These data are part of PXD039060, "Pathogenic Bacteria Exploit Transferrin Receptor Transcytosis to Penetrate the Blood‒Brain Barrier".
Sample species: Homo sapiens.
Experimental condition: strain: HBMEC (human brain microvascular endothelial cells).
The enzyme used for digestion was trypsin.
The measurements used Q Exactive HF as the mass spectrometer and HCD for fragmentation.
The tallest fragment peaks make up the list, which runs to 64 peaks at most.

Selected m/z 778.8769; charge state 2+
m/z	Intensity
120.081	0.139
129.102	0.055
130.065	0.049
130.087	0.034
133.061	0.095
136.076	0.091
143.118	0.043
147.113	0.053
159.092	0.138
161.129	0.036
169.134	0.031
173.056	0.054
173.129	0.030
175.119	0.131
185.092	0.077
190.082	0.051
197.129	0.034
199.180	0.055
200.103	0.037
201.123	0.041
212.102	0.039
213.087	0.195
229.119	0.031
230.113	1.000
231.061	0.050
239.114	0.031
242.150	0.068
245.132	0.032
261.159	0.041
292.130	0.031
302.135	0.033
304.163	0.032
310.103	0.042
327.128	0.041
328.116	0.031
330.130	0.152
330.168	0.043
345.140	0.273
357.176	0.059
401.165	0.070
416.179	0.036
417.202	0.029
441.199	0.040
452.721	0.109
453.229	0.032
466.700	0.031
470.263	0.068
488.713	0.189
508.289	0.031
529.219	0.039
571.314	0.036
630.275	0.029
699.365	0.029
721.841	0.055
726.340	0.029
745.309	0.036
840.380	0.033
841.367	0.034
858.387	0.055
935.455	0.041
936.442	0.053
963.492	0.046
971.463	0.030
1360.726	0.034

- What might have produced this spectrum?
    DDVAQTDLLQIDPN (99%)

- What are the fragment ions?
  y1+ (133.061), internal AQ (200.103), internal DL-CO (201.123), y2-H2O+ (212.102), y2-NH3+ (213.087), internal DL (229.119), y2+ (230.113), b2+ (231.061), internal LQ (242.150), a3+ (302.135), y3-H2O+ (327.128), y3-NH3+ (328.116), b3+ (330.130), internal TDL (330.168), y3+ (345.140), internal QID (357.176), b4+ (401.165), internal AQTD (416.179), y4-NH3+ (441.199), internal DLLQ (470.263), b5+ (529.219), b6+ (630.275), y6+ (699.365), b7+ (745.309), b8-H2O+ (840.380), b8-NH3+ (841.367), b8+ (858.387), b9+ (971.463)